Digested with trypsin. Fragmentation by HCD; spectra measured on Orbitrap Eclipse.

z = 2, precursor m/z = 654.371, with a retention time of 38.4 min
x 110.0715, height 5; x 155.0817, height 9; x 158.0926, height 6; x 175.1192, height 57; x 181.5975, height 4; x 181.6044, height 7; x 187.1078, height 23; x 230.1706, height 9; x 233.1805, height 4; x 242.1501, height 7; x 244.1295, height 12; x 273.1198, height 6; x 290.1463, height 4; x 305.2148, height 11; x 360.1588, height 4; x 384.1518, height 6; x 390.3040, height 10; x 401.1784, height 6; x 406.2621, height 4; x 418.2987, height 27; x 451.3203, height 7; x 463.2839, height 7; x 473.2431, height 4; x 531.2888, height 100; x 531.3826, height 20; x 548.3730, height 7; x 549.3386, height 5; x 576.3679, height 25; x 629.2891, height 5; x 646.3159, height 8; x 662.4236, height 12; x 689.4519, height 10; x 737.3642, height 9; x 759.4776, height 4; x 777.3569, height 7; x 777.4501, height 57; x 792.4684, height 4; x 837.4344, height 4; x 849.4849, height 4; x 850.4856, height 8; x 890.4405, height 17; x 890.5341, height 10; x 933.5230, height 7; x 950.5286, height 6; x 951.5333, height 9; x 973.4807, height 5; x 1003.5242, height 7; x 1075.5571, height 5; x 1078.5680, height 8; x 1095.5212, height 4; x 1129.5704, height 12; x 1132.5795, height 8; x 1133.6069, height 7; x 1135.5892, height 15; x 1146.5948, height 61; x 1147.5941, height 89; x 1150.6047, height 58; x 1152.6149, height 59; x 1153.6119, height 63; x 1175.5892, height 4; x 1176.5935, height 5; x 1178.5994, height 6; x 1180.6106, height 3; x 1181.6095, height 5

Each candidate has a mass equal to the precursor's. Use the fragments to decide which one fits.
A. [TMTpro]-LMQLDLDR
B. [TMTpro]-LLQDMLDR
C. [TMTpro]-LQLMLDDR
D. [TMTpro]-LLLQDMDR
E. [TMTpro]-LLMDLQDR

Candidate E: [TMTpro]-LLMDLQDR.

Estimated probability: 99%
Identified fragments:
ion	m/z
y1	175.1192
y2	290.1463
y4	531.2888
y5	646.3159
y6	777.3569
y7	890.4405
b1	418.2987
b2	531.3826
b3	662.4236
b4	777.4501
b5	890.5341
y1-NH3	158.0926
y2-NH3	273.1198
y3-NH3	401.1784
y5-NH3	629.2891
a1	390.3040
internal LMD	360.1588
internal LMDL	473.2431
tag ion	305.2148